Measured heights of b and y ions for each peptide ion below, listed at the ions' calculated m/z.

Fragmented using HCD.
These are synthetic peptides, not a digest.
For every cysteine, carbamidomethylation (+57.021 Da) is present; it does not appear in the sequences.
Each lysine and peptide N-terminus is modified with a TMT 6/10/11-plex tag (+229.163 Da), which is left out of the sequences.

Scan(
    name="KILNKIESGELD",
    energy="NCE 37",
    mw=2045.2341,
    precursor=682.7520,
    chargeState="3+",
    peaks=[(900.564, 100, "b10++"), (247.129, 70, "y2"), (294.218, 55, "b1++"), (350.760, 55, "b2++"), (407.302, 50, "b3++"), (642.952, 45, "b5++"), (764.016, 40, "b7++"), (464.323, 30, "b4++"), (836.042, 30, "b9++"), (134.045, 25, "y1"), (699.494, 25, "b6++"), (587.428, 20, "b1"), (807.531, 15, "b8++"), (700.512, 10, "b2"), (1233.652, 5, "y9")]
)

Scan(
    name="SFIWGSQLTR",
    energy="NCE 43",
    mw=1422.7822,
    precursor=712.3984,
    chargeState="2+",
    peaks=[(464.271, 100, "b2"), (577.355, 97, "b3"), (175.119, 78, "y1"), (317.202, 73, "b1"), (847.442, 34, "y7"), (820.456, 31, "b5"), (661.363, 26, "y6"), (763.434, 24, "b4"), (907.488, 20, "b6"), (1107.595, 18, "y9"), (960.526, 16, "y8"), (276.167, 13, "y2"), (1035.546, 13, "b7"), (389.251, 9, "y3"), (1249.678, 9, "b9"), (517.309, 6, "y4"), (604.341, 6, "y5"), (1148.630, 2, "b8")]
)

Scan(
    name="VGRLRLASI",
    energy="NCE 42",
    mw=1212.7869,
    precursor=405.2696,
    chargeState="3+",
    peaks=[(132.102, 100, "y1"), (271.684, 92, "b3++"), (219.134, 56, "y2"), (329.239, 48, "b1"), (386.260, 36, "b2"), (406.277, 36, "b5++"), (559.356, 32, "y5"), (655.445, 20, "b4"), (328.226, 16, "b4++"), (498.337, 16, "b7++"), (462.819, 12, "b6++"), (672.440, 12, "y6"), (443.285, 8, "y8++")]
)

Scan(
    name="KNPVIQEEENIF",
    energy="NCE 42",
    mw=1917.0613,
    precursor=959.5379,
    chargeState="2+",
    peaks=[(569.871, 100, "b6++"), (701.471, 90, "b2"), (587.428, 63, "b1"), (634.392, 63, "b7++"), (897.592, 43, "b4"), (698.914, 30, "b8++"), (798.524, 27, "b3"), (1010.676, 20, "b5"), (166.086, 17, "y1"), (763.435, 10, "b9++"), (279.170, 7, "y2"), (1138.735, 7, "b6"), (1267.777, 3, "b7")]
)

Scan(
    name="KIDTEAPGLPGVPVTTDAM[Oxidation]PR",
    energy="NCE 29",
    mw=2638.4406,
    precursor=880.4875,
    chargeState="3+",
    peaks=[(635.874, 100, "b8++"), (1003.488, 63, "y9"), (692.416, 62, "b9++"), (558.837, 55, "b6++"), (1116.667, 40, "b6"), (523.318, 39, "b5++"), (408.273, 34, "b3++"), (1256.630, 29, "y12"), (1045.629, 25, "b5"), (1383.825, 23, "b9"), (807.367, 19, "y7"), (769.453, 16, "b11++"), (1270.741, 15, "b8"), (490.244, 14, "y4"), (502.247, 13, "y9++"), (815.539, 13, "b3"), (607.363, 9, "b7++"), (587.428, 7, "b1"), (628.819, 6, "y12++"), (818.987, 6, "b12++"), (706.319, 5, "y6"), (906.435, 5, "y8"), (1159.578, 5, "y11"), (272.172, 4, "y2"), (458.797, 4, "b4++"), (700.512, 4, "b2"), (916.587, 3, "b4"), (1523.789, 3, "y15"), (1636.967, 3, "b12"), (294.218, 2, "b1++"), (605.271, 2, "y5"), (740.942, 2, "b10++"), (1537.899, 2, "b11"), (175.119, 1, "y1"), (350.760, 1, "b2++"), (419.207, 1, "y3"), (551.782, 1, "y10++"), (762.398, 1, "y15++"), (1102.556, 1, "y10"), (1426.736, 1, "y14")]
)

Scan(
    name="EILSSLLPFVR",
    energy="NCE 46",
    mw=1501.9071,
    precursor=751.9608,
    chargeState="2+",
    peaks=[(359.213, 100, "b1"), (175.119, 71, "y1"), (759.445, 54, "b5"), (472.297, 49, "b2"), (672.413, 33, "b4"), (518.309, 30, "y4"), (585.381, 29, "b3"), (872.529, 20, "b6"), (274.187, 9, "y2"), (918.541, 9, "y8"), (1031.625, 9, "y9"), (1144.709, 8, "y10"), (631.393, 7, "y5"), (985.613, 7, "b7"), (831.509, 5, "y7"), (744.477, 4, "y6"), (421.256, 3, "y3"), (516.316, 3, "y9++")]
)

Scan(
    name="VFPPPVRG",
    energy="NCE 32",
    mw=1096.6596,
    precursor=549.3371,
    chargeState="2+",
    peaks=[(476.307, 100, "b2"), (622.367, 87, "y6"), (769.436, 86, "y7"), (329.239, 64, "b1"), (511.821, 27, "b7++"), (525.314, 14, "y5"), (573.360, 13, "b3"), (866.534, 9, "b6"), (232.140, 3, "y2")]
)

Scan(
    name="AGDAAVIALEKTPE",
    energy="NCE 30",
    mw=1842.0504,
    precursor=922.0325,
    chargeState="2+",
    peaks=[(799.980, 100, "b12++"), (473.256, 51, "b3"), (749.456, 49, "b11++"), (714.398, 29, "b6"), (615.330, 23, "b5"), (827.482, 20, "b7"), (703.419, 15, "y4"), (898.520, 13, "b8"), (1016.583, 13, "y7"), (301.207, 12, "b1"), (832.461, 12, "y5"), (544.293, 11, "b4"), (1129.667, 10, "y8"), (945.545, 9, "y6"), (1370.809, 9, "y11"), (245.113, 8, "y2"), (1140.646, 8, "b10"), (1011.604, 6, "b9"), (1228.735, 5, "y9"), (1299.772, 3, "y10"), (148.060, 2, "y1"), (358.229, 2, "b2")]
)

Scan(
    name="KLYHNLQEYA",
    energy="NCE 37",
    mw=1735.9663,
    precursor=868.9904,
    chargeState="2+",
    peaks=[(557.842, 100, "b5++"), (614.384, 35, "b6++"), (678.414, 26, "b7++"), (587.428, 20, "b1"), (863.576, 14, "b3"), (700.512, 12, "b2"), (742.935, 10, "b8++"), (1114.677, 7, "b5"), (1000.634, 4, "b4"), (253.118, 3, "y2"), (824.467, 3, "b9++")]
)

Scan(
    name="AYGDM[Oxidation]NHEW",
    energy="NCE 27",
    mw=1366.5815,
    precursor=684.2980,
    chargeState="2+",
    peaks=[(582.253, 100, "b8++"), (517.732, 35, "b7++"), (636.319, 18, "b4"), (897.397, 18, "b6"), (1034.456, 8, "b7"), (471.199, 6, "y3"), (732.277, 6, "y5"), (783.354, 5, "b5"), (301.207, 3, "b1"), (334.140, 2, "y2"), (585.242, 2, "y4"), (1067.389, 2, "y8"), (464.271, 1, "b2")]
)

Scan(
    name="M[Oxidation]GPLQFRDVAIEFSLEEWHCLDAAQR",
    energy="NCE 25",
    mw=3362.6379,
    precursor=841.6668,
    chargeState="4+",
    peaks=[(1104.564, 100, "b17++"), (973.805, 92, "b22+++"), (833.393, 83, "y7"), (445.252, 75, "y4"), (485.730, 58, "y8++"), (578.769, 58, "y9++"), (970.452, 58, "y8"), (844.425, 50, "b19+++"), (897.768, 42, "b20+++"), (1197.604, 42, "b18++"), (643.291, 25, "y10++"), (673.363, 25, "y6"), (801.929, 25, "b12++"), (1040.043, 25, "b16++"), (175.119, 17, "y1"), (560.279, 17, "y5"), (875.463, 17, "b13++"), (881.404, 17, "y14++"), (918.979, 17, "b14++"), (919.491, 17, "b6"), (975.521, 17, "b15++"), (997.484, 17, "b23+++"), (1156.532, 17, "y9"), (595.813, 8, "b8++"), (737.408, 8, "b11++"), (935.463, 8, "b21+++"), (1021.163, 8, "b24+++"), (1063.849, 8, "b25+++")]
)

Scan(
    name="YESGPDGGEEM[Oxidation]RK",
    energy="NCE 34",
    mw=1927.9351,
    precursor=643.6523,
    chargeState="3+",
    peaks=[(526.274, 100, "y7++"), (878.409, 33, "b6"), (340.210, 25, "y3++"), (522.276, 17, "b2"), (376.276, 12, "y1"), (393.234, 12, "b1"), (404.731, 12, "y4++"), (609.308, 8, "b3"), (666.330, 8, "b4"), (266.692, 4, "y2++"), (704.340, 4, "y11++")]
)

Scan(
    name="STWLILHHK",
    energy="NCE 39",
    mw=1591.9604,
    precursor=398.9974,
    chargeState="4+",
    peaks=[(513.335, 100, "y2"), (376.276, 67, "y1"), (418.250, 66, "b2"), (325.700, 58, "y3++"), (257.171, 50, "y2++"), (317.202, 35, "b1"), (604.329, 25, "b3"), (382.242, 14, "y4++"), (438.784, 10, "y5++"), (495.327, 10, "y6++"), (650.394, 10, "y3"), (717.413, 5, "b4"), (588.366, 4, "y7++"), (763.478, 2, "y4")]
)

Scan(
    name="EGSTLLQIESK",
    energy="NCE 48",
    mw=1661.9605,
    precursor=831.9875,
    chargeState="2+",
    peaks=[(604.314, 100, "b4"), (503.266, 69, "b3"), (359.213, 64, "b1"), (717.398, 64, "b5"), (463.308, 42, "y2"), (416.234, 36, "b2"), (376.276, 32, "y1"), (830.482, 27, "b6"), (592.350, 19, "y3"), (958.541, 14, "b7"), (705.434, 8, "y4"), (833.493, 4, "y5"), (946.577, 3, "y6")]
)